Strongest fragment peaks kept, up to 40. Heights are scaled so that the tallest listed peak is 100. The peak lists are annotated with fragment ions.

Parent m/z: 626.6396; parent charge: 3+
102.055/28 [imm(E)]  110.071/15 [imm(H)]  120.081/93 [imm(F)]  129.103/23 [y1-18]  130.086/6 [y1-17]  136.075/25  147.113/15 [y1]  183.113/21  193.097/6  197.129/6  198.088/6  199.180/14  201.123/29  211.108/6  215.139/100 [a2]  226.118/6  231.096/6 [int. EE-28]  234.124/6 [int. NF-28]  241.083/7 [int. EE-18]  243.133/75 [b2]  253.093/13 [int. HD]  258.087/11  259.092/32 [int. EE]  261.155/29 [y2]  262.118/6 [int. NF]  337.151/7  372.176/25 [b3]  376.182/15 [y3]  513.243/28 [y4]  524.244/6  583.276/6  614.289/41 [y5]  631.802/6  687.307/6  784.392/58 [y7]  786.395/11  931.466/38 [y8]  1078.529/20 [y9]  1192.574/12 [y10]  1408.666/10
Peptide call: IEEVGSANFFGITHDNK 0.99
Theoretical neutral mass: 1876.8955 Da | Mass error: +0.8 ppm | Share of listed intensity explained: 79% | Bonds covered: 11 of 16 | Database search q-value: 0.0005

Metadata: Peptides were produced with trypsin as the protease. The measurements were made on Q Exactive.